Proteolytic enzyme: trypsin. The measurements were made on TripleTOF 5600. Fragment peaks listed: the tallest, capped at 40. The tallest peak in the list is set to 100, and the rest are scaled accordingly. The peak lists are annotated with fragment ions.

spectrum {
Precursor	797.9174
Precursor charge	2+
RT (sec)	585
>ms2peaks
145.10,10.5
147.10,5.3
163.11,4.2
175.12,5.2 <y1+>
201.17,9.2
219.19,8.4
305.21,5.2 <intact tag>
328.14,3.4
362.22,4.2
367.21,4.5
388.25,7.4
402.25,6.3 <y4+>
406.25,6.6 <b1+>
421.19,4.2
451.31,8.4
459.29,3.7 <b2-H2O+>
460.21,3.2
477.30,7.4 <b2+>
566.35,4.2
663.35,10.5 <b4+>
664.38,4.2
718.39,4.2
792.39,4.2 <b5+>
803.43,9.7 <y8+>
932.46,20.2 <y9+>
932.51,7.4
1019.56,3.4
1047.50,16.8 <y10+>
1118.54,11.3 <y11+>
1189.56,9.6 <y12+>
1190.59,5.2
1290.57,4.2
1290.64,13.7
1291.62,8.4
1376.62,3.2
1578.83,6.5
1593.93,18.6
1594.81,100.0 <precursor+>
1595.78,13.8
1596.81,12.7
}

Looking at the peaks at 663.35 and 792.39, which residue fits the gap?
The difference is 129.04, which corresponds to glutamate (E), residue mass 129.04.

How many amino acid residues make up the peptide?
It contains 13 residues.

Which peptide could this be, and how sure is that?
[iTRAQ8plex]-TAAN[Deamidated]EAAQMGIGR (confidence 0.99)

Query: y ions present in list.
y1, y4, y8, y9, y10, y11 and y12.

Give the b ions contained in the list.
b1, b2, b4 and b5.

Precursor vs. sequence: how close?
That is an error of +7.2 ppm, since the calculated m/z is 797.9117.

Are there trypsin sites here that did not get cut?
The peptide contains none.